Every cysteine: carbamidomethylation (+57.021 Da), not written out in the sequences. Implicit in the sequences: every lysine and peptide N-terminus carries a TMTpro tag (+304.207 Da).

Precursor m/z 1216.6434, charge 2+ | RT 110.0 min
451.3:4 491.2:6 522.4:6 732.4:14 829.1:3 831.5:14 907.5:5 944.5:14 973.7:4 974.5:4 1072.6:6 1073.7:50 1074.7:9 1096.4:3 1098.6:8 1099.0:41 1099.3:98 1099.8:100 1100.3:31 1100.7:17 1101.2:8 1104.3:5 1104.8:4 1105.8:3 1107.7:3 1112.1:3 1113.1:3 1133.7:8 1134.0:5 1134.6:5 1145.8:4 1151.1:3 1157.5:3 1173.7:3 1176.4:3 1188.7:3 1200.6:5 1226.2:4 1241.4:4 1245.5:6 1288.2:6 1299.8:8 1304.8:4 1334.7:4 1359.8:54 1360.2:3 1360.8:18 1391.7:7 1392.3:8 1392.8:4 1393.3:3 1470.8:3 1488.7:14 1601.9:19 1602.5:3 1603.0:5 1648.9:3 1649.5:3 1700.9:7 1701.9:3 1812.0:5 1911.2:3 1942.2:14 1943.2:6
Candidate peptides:
* ADLQVLEPEPELVYEDLR, 90%
Modifications: only the fixed ones; Monoisotopic mass: 2431.2807 Da; Intensity explained: 35%; Bond coverage: 7 of 17; Cleavage: one end was not made by the enzyme
Explained peaks: 907.5 is y7 | 1133.7 is y9 | 1359.8 is y11 | 1488.7 is y12 | 1601.9 is y13 | 1700.9 is y14 | 1942.2 is y16 | 491.2 is b2 | 732.4 is b4 | 831.5 is b5 | 944.5 is b6 | 1073.7 is b7 | 1299.8 is b9 | 1470.8 is y12-H2O | 1812.0 is y15-NH3 | 1074.7 is b7 isotope | 1701.9 is y14 isotope | 1943.2 is y16 isotope

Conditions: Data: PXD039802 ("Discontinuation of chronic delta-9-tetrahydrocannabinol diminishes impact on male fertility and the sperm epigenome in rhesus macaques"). This one is from Macaca mulatta. Sample conditions: run type: fraction series; material: seminal fluid; mixed conditions: pre-THC, moderate THC, heavy THC and post-discontinuation samples plus pooled reference. Cleavage enzyme: trypsin. The mass spectrometer was Orbitrap Fusion. Fragment masses are of low resolution, good to about 0.5 m/z.